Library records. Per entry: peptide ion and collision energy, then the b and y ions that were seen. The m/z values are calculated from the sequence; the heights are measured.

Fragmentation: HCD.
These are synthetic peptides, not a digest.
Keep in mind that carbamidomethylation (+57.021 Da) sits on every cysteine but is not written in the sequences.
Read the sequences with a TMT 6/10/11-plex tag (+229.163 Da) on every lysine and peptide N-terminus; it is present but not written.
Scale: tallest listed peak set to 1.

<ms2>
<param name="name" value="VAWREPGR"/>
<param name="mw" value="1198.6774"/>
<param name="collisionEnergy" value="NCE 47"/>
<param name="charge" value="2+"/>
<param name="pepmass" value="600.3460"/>
<mzs>175.12 329.19 329.24 371.73 400.28 436.25 458.24 513.29 742.46 871.45</mzs>
<intensities>1.000 0.950 0.580 0.170 0.620 0.050 0.120 0.040 0.080 0.060</intensities>
<annotation>"y1+" "y3+" "b1+" "b4++" "b2+" "b5++" "y4+" "b7++" "b4+" "y7+"</annotation>
</ms2>

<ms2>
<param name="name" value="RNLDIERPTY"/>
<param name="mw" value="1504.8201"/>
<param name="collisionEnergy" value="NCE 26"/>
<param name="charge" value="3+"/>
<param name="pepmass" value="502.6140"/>
<mzs>182.08 193.64 250.66 283.13 364.72 380.18 389.71 421.26 485.78 536.28 563.83 612.36 662.88 665.33 778.41 893.44 1006.52</mzs>
<intensities>0.310 0.030 0.090 0.040 1.000 0.110 0.030 0.080 0.120 0.080 0.590 0.060 0.360 0.240 0.660 0.100 0.050</intensities>
<annotation>"y1+" "b1++" "b2++" "y2+" "b4++" "y3+" "y6++" "b5++" "b6++" "y4+" "b7++" "b8++" "b9++" "y5+" "y6+" "y7+" "y8+"</annotation>
</ms2>

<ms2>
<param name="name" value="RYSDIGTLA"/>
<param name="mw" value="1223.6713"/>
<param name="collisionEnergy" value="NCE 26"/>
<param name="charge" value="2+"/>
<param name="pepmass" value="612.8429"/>
<mzs>203.14 376.20 386.27 432.74 461.25 474.29 511.78 568.32 751.39 864.48 921.50 1022.55</mzs>
<intensities>0.240 0.590 0.030 0.070 0.060 0.050 0.720 1.000 0.280 0.070 0.140 0.330</intensities>
<annotation>"y2+" "b4++" "b1+" "b5++" "b6++" "y5+" "b7++" "b8++" "b4+" "b5+" "b6+" "b7+"</annotation>
</ms2>

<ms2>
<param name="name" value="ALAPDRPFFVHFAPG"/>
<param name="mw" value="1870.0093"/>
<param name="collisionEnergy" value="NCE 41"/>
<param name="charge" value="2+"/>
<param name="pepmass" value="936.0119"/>
<mzs>173.09 244.13 301.21 414.29 485.33 528.26 549.32 622.85 672.39 697.41 740.92 814.45 853.51 1174.62 1244.70 1343.77 1570.82</mzs>
<intensities>0.630 0.080 1.000 0.960 0.790 0.060 0.110 0.490 0.270 0.320 0.800 0.180 0.070 0.130 0.090 0.190 0.050</intensities>
<annotation>"y2+" "y3+" "b1+" "b2+" "b3+" "y5+" "b8++" "b9++" "b10++" "b5+" "b11++" "b12++" "b6+" "y10+" "b9+" "b10+" "y14+"</annotation>
</ms2>

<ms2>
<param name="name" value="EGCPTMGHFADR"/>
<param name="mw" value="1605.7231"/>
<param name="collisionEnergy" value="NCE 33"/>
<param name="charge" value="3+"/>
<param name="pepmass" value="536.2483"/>
<mzs>175.12 181.10 290.15 323.16 351.67 359.21 361.18 416.23 417.19 467.71 508.25 516.24 550.25 576.26 623.78 624.77 645.31 659.30 702.33 716.81 774.37 833.37 905.41 934.42 962.43 1031.47</mzs>
<intensities>0.410 0.080 0.030 0.410 0.200 0.040 0.200 0.090 0.130 0.020 0.590 0.120 0.160 1.000 0.040 0.020 0.280 0.020 0.770 0.150 0.350 0.400 0.110 0.100 0.220 0.060</intensities>
<annotation>"y1+" "y3++" "y2+" "y5++" "y6++" "b1+" "y3+" "b2+" "y7++" "y8++" "y4+" "y9++" "b8++" "b3+" "b9++" "y11++" "y5+" "b10++" "y6+" "b11++" "b5+" "y7+" "b6+" "y8+" "b7+" "y9+"</annotation>
</ms2>